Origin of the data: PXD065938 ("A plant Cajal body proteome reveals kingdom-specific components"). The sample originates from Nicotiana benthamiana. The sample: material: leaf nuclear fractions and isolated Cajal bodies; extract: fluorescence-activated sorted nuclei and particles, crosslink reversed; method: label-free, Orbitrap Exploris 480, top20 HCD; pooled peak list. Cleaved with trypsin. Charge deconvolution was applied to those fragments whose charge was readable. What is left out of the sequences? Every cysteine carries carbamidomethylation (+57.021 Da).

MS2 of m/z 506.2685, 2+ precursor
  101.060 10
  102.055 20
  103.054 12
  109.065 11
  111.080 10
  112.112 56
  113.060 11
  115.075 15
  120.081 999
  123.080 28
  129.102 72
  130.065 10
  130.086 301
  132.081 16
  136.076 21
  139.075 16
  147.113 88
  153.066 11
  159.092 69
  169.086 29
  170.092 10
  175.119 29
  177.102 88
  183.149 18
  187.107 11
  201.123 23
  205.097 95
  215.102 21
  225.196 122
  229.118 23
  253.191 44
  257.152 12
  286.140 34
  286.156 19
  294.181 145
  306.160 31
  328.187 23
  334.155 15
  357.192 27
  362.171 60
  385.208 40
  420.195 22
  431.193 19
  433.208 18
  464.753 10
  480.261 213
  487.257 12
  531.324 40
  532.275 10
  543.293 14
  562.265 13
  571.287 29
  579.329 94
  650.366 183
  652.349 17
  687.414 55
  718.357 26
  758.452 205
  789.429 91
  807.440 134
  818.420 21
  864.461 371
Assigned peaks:
  147.113 y1+ +K
  294.181 y2+ +F
  480.261 y3+ +W
  579.329 y4+ +V
  807.440 y6+ +EV
  864.461 y7+ +G
  205.097 b2+ +FG
  433.208 b4+ +EV
  532.275 b5+ +V
  718.357 b6+ +W
  129.102 y1-H2O+
  130.086 y1-NH3+
  789.429 y6-H2O+
  177.102 a2+
  201.123 int. EV-CO
  229.118 int. EV
  286.140 int. GEV
  286.156 int. VW
  306.160 int. WF-CO
  328.187 int. EVV
  334.155 int. WF
  385.208 int. GEVV
  102.055 imm. E
  120.081 imm. F
  159.092 imm. W
Shortlist: {"FGEVVWFK": 0.99}
Chemical formula: C52H70N10O11
Intensity explained: 71%
Bonds covered: 6 of 7
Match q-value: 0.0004
Precursor neutral mass: 1010.522 Da
Residues whose order the peaks leave open: E3-V4